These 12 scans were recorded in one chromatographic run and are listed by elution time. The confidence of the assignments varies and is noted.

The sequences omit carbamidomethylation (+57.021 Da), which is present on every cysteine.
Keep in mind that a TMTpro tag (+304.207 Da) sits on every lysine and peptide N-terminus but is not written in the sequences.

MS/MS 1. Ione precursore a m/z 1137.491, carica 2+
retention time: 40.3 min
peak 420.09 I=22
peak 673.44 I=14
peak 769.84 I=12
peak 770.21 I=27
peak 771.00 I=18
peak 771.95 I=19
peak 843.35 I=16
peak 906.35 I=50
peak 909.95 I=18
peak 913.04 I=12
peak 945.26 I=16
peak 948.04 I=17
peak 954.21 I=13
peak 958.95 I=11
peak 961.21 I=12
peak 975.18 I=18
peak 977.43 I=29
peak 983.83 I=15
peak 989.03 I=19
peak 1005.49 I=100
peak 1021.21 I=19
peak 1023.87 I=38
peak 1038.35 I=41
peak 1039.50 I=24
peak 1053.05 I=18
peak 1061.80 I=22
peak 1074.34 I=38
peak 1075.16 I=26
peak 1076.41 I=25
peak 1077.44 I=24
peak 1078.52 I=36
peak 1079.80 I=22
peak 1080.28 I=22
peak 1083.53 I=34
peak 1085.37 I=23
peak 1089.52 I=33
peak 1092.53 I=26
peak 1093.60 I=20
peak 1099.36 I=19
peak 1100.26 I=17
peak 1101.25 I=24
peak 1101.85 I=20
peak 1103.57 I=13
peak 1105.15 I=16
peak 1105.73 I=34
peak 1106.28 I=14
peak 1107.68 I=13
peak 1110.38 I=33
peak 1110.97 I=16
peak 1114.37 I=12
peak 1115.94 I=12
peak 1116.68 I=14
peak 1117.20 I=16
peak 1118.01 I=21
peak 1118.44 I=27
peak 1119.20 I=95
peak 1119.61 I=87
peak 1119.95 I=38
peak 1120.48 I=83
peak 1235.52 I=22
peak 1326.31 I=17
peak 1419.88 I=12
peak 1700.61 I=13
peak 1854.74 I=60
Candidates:
1. DGCSQGECGACNVQVDGR picked at isotope +1 | 0.50
Identified fragments:
y6 673.44
y11 1235.52
b1 420.09
b7 1038.35
b7 iso1 1039.50

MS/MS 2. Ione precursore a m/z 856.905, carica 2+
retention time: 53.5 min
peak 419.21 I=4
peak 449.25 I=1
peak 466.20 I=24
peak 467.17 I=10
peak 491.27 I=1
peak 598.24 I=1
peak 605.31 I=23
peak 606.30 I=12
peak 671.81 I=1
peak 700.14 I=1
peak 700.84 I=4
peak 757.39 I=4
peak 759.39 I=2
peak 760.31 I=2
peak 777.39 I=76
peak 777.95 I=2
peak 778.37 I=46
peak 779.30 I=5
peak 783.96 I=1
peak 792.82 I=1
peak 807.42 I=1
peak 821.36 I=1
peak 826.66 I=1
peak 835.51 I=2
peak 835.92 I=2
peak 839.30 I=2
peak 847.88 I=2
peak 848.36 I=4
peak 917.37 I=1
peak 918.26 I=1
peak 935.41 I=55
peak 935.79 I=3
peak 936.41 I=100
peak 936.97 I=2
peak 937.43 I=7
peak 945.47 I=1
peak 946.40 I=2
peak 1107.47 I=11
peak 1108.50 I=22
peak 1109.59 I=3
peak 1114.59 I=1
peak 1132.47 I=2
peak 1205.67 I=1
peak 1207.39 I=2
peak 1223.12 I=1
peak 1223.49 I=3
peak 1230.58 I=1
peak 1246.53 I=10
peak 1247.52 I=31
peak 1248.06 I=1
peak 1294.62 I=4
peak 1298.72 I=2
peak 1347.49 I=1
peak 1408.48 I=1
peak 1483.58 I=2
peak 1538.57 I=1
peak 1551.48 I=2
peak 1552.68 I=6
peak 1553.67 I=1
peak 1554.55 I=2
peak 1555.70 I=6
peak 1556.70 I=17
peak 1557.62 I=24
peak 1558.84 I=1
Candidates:
1. NADGDPAWDGAYR picked at isotope +1 | 0.80
Identified fragments:
y4 466.20
y8 935.41
y10 1107.47
b1 419.21
b3 605.31
b5 777.39
b7 945.47
b9 1246.53
b5-NH3 760.31
y4 iso1 467.17
b3 iso1 606.30

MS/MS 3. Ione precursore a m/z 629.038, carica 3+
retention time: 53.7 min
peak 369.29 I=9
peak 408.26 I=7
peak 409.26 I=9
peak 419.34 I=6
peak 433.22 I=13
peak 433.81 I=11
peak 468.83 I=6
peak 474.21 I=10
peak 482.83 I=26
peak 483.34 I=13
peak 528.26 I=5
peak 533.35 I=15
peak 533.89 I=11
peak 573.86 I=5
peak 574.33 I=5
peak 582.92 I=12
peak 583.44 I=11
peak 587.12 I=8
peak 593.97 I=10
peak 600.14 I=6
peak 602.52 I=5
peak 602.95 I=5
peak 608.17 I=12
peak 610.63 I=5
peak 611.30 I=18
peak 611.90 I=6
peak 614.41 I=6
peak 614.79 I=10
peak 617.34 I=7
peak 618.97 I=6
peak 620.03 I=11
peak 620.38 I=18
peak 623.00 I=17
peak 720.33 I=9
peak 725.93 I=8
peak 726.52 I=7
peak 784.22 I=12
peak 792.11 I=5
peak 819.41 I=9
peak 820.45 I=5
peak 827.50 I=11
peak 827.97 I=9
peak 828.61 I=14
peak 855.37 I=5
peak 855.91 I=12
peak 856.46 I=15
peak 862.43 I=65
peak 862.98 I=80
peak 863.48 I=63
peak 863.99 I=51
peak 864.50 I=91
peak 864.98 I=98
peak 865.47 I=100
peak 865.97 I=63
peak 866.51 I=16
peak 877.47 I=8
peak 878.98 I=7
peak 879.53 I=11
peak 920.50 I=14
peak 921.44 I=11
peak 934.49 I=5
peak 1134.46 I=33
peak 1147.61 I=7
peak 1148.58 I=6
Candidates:
1. KGAVTVATNMAGR picked at isotope +1 | 0.99
Identified fragments:
y7 720.33
y8 819.41
y9 920.50
y12 1147.61
b1²⁺ 369.29
b3 865.47
b3²⁺ 433.22
b4²⁺ 482.83
b5²⁺ 533.35
b6²⁺ 582.92
b9²⁺ 725.93
b12²⁺ 855.91
prec-H2O³⁺ 623.00
y8 iso1 820.45
y12 iso1 1148.58

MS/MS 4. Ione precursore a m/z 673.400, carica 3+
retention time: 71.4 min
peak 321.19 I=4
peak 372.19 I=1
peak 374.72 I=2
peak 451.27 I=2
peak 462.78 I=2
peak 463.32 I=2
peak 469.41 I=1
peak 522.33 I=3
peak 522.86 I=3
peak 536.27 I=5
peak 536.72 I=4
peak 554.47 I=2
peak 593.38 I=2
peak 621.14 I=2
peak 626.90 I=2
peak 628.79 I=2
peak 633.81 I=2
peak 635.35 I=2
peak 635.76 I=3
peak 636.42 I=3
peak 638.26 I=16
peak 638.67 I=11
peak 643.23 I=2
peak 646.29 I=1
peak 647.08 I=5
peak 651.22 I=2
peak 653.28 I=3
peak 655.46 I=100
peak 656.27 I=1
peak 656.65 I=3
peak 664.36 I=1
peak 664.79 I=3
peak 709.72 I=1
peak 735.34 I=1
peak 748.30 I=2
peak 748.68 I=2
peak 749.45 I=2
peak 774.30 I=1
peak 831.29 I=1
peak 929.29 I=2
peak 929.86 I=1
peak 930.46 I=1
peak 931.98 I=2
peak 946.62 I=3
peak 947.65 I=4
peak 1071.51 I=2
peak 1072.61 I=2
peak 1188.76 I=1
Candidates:
1. GPLHTGGFPTPSIK picked at isotope +1 | 0.40
Identified fragments:
y1 451.27
y3 651.22
y6 946.62
b8²⁺ 536.27

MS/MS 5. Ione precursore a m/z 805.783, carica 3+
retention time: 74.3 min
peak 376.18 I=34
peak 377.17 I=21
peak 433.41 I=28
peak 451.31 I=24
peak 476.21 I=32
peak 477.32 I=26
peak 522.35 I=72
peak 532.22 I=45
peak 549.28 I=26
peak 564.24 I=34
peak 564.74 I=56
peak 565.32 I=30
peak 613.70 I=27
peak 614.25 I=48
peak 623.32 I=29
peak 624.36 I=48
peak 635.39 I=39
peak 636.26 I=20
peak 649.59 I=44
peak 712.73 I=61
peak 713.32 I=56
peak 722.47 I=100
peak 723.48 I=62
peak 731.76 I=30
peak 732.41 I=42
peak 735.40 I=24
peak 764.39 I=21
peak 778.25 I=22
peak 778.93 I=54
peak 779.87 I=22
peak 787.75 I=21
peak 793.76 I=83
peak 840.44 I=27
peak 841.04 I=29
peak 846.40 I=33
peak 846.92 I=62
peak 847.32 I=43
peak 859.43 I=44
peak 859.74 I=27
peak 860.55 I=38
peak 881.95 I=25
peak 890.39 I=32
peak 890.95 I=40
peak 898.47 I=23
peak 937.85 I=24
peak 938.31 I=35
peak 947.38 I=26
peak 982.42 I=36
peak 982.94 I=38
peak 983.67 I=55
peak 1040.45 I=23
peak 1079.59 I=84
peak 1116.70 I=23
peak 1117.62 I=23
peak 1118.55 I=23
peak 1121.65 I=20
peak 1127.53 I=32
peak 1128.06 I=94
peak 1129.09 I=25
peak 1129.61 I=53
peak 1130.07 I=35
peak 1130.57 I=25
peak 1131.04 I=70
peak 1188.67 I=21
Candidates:
1. EDADHLAAVASGLHSLAK picked at isotope +2 | 0.99
Identified fragments:
y1 451.31
y2 522.35
y3 635.39
y4 722.47
y5 859.43
y8 1116.70
y14²⁺ 840.44
b2 549.28
b4 735.40
b8 1127.53
b8²⁺ 564.24
b9²⁺ 614.25
b10²⁺ 649.59
b13²⁺ 778.25
b14²⁺ 846.92
b15²⁺ 890.39
y3 iso1 636.26
y4 iso1 723.48

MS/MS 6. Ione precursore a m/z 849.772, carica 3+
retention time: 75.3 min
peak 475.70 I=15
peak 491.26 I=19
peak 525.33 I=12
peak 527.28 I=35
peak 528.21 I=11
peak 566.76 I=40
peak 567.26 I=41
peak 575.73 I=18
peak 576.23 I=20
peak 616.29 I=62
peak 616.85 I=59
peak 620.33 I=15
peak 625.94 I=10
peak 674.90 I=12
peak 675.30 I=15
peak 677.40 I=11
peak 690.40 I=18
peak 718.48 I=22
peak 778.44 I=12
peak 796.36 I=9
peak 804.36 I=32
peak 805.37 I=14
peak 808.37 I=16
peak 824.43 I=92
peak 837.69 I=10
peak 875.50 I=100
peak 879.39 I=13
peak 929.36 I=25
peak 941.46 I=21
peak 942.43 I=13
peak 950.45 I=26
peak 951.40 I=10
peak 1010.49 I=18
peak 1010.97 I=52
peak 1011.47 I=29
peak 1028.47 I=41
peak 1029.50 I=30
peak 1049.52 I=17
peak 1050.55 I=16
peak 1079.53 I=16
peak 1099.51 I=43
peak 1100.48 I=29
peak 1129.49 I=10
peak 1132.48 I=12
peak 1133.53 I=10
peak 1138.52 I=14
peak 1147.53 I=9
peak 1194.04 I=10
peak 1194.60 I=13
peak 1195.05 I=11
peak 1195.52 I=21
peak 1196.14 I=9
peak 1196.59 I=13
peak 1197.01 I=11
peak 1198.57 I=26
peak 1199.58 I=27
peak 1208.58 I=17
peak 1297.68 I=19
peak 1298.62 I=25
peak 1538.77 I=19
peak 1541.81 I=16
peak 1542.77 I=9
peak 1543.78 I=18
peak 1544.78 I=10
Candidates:
1. WSDDAAVTVVVASHNYPGTPR picked at isotope +1 | 0.99
Identified fragments:
y5 527.28
y6 690.40
y7 804.36
y8 941.46
y9 1028.47
y10 1099.51
y11 1198.57
y12 1297.68
b1 491.26
b4 808.37
b5 879.39
b6 950.45
b7 1049.52
b10²⁺ 674.90
b16²⁺ 1010.97
b19²⁺ 1138.52
y9-NH3 1011.47
b8-H2O 1132.48
y5 iso1 528.21
y7 iso1 805.37
y8 iso1 942.43
b6 iso1 951.40
y9 iso1 1029.50
y10 iso1 1100.48
b8-H2O iso1 1133.53

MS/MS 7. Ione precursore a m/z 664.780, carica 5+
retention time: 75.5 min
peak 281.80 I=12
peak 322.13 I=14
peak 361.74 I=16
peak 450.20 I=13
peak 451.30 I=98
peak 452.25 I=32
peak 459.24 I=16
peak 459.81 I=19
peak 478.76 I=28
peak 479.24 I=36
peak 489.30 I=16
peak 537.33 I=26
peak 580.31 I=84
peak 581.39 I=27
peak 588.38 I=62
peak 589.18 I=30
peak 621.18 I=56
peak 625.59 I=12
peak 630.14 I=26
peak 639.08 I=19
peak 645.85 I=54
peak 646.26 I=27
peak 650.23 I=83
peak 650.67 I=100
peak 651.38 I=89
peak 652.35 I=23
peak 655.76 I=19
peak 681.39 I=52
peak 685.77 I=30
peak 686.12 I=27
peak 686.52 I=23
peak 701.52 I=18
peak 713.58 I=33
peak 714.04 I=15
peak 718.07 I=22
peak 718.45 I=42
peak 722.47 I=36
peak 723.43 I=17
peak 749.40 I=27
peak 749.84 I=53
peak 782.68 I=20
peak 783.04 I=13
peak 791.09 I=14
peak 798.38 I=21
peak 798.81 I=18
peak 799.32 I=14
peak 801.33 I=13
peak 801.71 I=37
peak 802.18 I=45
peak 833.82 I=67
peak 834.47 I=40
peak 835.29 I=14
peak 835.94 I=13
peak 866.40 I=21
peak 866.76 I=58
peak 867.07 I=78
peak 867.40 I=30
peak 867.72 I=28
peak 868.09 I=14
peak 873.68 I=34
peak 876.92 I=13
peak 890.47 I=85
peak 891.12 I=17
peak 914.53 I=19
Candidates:
1. IAVLDTGVDATHPDLKDQVAAEK picked at isotope +1 | 0.98
Identified fragments:
y1 451.30
y2 580.31
y3 651.38
y4 722.47
y4²⁺ 361.74
y17³⁺ 801.71
y19³⁺ 873.68
b2 489.30
b3 588.38
b4 701.52
b19³⁺ 866.76
b20³⁺ 890.47
b12²⁺ or y15³⁺ 749.84
y1 iso1 452.25
y2 iso1 581.39
y3 iso1 652.35
y4 iso1 723.43

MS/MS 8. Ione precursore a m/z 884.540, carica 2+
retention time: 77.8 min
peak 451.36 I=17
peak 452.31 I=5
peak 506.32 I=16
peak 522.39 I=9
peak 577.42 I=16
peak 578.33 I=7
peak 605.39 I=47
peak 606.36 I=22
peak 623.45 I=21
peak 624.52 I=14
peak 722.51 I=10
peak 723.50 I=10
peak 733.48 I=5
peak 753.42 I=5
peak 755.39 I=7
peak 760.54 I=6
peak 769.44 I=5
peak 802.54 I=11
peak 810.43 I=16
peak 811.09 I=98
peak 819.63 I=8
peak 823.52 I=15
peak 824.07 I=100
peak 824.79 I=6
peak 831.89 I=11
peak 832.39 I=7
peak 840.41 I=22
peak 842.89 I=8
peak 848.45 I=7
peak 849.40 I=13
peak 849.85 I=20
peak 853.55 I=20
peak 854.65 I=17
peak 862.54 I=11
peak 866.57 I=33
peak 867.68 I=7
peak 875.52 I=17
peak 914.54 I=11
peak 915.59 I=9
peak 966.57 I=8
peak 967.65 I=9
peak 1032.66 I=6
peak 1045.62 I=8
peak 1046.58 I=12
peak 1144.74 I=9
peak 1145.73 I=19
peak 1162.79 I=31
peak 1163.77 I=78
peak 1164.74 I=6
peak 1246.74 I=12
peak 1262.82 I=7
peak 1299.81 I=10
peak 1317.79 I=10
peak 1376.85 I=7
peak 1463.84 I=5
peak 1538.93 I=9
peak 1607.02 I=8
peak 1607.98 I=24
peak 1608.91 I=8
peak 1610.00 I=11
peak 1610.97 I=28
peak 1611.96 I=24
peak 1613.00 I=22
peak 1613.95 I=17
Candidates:
1. SNVPVIMVTAK picked at isotope +1 | 0.85
2. SN(+0.98)VPVIMVTAK | 0.15
Either deamidation, or the instrument picked a heavier isotope.
Identified fragments (first sequence):
y1 451.36
y2 522.39
y3 623.45
y4 722.51
y5 853.55
y6 966.57
y8 1162.79
b2 506.32
b3 605.39
b6 914.54
b7 1045.62
b8 1144.74
y8-NH3 1145.73
b10-NH3 1299.81
a3 577.42
y1 iso1 452.31

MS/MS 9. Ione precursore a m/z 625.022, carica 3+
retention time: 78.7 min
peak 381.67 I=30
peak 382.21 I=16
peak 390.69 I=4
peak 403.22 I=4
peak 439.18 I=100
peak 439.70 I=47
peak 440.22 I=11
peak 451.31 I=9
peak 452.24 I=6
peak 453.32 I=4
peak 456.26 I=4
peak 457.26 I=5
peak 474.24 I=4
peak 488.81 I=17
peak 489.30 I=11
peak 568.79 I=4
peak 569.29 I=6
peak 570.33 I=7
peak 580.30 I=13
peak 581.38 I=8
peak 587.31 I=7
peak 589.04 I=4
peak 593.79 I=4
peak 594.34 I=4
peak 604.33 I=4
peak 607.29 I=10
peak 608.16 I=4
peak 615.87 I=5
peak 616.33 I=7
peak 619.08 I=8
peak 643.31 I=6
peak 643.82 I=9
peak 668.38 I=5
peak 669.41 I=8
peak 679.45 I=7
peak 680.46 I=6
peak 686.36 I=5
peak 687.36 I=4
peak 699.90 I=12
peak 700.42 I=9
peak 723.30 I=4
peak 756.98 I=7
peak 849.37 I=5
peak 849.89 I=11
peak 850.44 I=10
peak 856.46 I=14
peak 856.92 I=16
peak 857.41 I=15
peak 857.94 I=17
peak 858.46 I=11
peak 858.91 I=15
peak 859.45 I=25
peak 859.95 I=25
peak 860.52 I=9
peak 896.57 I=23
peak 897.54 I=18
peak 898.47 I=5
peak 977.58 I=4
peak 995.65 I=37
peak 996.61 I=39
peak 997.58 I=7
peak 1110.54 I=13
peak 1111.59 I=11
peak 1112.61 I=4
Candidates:
1. GREDDVPLVLLGER picked at isotope +1 | 0.99
Identified fragments:
y4 474.24
y5 587.31
y6 686.36
y8 896.57
y9 995.65
y10 1110.54
b4²⁺ 381.67
b5²⁺ 439.18
b6²⁺ 488.81
b8²⁺ 593.79
b9²⁺ 643.82
b10²⁺ 699.90
b13²⁺ 849.89
y4-H2O 456.26
y4-NH3 457.26
y5-H2O 569.29
y5-NH3 570.33
y6-H2O 668.38
b5-H2O 859.45
y10 iso1 1111.59

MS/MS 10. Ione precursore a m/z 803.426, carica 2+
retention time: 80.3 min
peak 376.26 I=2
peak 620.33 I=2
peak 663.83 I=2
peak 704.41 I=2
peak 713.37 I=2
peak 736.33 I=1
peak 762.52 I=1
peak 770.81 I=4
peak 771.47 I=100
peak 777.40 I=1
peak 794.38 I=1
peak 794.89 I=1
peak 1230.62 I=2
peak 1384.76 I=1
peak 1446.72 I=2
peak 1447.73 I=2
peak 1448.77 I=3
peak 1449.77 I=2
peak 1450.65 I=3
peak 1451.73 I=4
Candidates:
1. AYTGIWSM(+15.99)LSR picked at isotope +1 | 0.70
Identified fragments:
b1 376.26
b8 1230.62
y6-H2O 777.40

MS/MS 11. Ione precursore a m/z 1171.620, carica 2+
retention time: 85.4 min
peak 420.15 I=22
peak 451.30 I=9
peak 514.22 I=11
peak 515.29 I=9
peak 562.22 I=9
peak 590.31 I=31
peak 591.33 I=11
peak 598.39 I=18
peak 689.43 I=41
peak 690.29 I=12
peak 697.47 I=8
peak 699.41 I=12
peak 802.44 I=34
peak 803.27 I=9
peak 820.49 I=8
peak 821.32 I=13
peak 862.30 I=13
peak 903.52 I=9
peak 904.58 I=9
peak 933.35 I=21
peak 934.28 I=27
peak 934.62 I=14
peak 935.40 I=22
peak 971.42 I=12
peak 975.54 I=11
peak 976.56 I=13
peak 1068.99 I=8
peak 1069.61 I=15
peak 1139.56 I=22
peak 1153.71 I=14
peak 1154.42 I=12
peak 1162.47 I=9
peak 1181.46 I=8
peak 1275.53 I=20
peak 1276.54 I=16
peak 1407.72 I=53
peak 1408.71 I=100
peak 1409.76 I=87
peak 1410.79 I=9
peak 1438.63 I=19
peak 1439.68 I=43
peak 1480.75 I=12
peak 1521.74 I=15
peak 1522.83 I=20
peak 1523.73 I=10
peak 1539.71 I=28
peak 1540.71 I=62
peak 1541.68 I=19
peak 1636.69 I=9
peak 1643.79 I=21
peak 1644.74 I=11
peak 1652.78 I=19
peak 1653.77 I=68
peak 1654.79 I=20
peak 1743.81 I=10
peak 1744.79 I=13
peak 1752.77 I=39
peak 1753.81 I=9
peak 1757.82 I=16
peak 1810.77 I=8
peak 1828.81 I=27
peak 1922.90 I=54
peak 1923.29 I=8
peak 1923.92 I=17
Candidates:
1. DGLVLTYN(+0.98)GELYNAPELR | 0.90
Identified fragments:
y4 514.22
y6 699.41
y7 862.30
y8 975.54
y11 1276.54
y12 1439.68
y13 1540.71
y14 1653.77
y15 1752.77
y16²⁺ 933.35
y17 1922.90
b1 420.15
b3 590.31
b4 689.43
b5 802.44
b6 903.52
b8 1181.46
b11 1480.75
b12 1643.79
b13 1757.82
b14 1828.81
y14-NH3 1636.69
b14-H2O 1810.77
a3 562.22
prec-H2O²⁺ 1162.47
b3 iso1 591.33
b4 iso1 690.29
b5 iso1 803.27
y13 iso1 1541.68
b12 iso1 1644.74
y14 iso1 1654.79
y15 iso1 1753.81

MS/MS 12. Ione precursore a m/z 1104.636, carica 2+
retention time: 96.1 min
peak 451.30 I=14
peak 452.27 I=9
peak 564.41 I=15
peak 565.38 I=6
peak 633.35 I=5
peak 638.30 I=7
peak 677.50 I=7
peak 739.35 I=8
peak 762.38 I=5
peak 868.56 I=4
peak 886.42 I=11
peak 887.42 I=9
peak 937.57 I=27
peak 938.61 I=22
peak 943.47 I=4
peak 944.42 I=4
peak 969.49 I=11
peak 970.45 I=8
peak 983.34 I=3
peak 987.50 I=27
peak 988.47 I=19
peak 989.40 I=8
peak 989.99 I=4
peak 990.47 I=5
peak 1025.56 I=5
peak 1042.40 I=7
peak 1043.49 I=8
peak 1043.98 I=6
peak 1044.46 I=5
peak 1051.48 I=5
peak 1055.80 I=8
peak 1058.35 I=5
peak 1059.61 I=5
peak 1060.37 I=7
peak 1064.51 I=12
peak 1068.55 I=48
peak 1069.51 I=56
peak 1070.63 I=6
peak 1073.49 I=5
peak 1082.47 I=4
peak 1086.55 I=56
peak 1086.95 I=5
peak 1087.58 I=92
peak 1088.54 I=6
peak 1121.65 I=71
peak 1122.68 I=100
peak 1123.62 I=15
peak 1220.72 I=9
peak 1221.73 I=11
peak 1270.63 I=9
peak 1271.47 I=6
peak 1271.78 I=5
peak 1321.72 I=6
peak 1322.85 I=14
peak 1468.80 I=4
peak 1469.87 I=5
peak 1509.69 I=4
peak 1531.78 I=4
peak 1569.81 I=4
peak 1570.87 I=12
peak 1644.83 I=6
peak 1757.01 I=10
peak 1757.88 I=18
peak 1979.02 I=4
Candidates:
1. FGETFTVPSPYILK picked at isotope +1 | 0.99
Identified fragments:
y1 451.30
y2 564.41
y3 677.50
y5 937.57
y7 1121.65
y8 1220.72
y9 1321.72
y10 1468.80
y11 1569.81
b1 452.27
b3 638.30
b4 739.35
b5 886.42
b6 987.50
b7 1086.55
b9 1270.63
b13 1757.01
b5-H2O 868.56
b6-H2O 969.49
b7-H2O 1068.55
y2 iso1 565.38
b6-H2O iso1 970.45
b6 iso1 988.47
b9 iso1 1271.47

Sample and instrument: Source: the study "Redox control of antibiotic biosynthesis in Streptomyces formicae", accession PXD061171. Biological source: Streptomyces formicae. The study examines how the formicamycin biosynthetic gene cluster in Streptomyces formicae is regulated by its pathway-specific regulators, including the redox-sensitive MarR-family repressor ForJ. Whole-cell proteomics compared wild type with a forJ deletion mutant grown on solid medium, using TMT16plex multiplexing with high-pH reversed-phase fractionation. Recorded for this sample: material: whole-cell biomass; medium: SFM agar; time: 5 days growth. Proteins were proteolysed with trypsin. Mass spectrometer Orbitrap Eclipse, fragmentation CID. Low-resolution MS/MS; allow 0.5 m/z on fragment masses.